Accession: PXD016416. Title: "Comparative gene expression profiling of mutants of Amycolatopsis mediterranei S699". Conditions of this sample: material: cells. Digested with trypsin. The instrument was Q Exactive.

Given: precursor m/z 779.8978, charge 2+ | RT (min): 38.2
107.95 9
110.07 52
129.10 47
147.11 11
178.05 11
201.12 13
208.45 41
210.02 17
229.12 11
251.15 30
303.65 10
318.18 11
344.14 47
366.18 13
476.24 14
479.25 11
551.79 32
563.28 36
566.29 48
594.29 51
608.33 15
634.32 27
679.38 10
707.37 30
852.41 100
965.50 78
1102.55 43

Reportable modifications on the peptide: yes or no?
No.

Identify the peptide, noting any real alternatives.
VEDLHLAFASGTGNK
Estimated confidence: confident, 99%
Lower-ranked matches: none found

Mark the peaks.
ion	m/z
y1	147.11
y3	318.18
y5	476.24
y6	563.28
y7	634.32
y9	852.41
y10	965.50
y11	1102.55
y11++	551.79
y12++	608.33
b2	229.12
b3	344.14
b5	594.29
b6	707.37
y1-H2O	129.10
a2	201.12
a5	566.29
a6	679.38
internal LH	251.15
internal DLH	366.18
imm H	110.07

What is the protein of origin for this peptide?
Phosphoribosylformylglycinamidine synthase subunit PurL (purL, A0A9R0UED3), residues 212 to 226.

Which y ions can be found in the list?
y1, y3, y5, y6, y7, y9, y10, y11 and y12.

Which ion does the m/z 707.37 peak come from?
The peak at m/z 707.37 comes from b6, that is, the first 6 residues (VEDLHL), charge 1+.

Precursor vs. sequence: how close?
Error +1.5 ppm vs. calculated m/z 779.8966.